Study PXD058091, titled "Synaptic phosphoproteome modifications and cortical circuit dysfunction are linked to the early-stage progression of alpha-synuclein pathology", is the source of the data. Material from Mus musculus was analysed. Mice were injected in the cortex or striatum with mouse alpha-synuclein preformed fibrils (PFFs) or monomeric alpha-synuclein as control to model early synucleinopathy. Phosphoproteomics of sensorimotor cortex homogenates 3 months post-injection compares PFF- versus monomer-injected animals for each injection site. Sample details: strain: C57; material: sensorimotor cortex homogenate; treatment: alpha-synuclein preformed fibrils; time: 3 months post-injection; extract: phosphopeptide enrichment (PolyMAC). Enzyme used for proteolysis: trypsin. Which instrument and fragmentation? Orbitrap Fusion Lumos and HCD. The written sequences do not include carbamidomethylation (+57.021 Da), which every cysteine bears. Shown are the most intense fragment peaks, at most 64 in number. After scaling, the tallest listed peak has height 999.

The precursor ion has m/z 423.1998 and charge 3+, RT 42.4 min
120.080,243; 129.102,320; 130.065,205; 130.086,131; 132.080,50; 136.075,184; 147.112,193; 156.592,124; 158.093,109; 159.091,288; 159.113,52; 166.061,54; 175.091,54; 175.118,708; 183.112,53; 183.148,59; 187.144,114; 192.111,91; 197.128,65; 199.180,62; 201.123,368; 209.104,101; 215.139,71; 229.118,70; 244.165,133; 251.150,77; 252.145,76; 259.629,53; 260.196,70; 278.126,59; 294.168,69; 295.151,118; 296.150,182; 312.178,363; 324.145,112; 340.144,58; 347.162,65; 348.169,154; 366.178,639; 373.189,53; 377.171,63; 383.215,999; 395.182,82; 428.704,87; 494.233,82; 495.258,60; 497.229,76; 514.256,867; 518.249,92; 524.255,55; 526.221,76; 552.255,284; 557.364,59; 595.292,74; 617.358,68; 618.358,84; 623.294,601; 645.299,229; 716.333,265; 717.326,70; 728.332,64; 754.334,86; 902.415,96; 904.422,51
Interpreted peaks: y1 +R (175.12), y2 +H (312.18), y2^2 (156.59), y3 +A (383.22), y3^2 (192.11), y4 +M (514.26), y5 +M (645.30), y6 +A (716.33), y7 +W (902.42), y8^3 +H (347.16), b2 +DL (229.12), b3 +H (366.18), b4 +W (552.26), b5 +A (623.29), b6 +M (754.33), y1-NH3 (158.09), y2-H2O (294.17), y2-NH3 (295.15), y4-NH3 (497.23), b3-H2O (348.17), a2 (201.12), internal-AH (209.10), internal-LH (251.15), internal-HW-CO (296.15), internal-HW (324.15), internal-MAH (340.14), internal-HWA (395.18), internal-HWAM (526.22), imm W (159.09)
Best hit: DLHWAMMAHR 99%
Theoretical neutral mass: 1266.5750 Da
Bond coverage: 8 of 9
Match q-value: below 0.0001
From protein: Disco-interacting protein 2 homolog B (Dip2b, Q3UH60)
Protein positions: 612-621
Species: Mus musculus
Precursor neutral mass: 1266.578 Da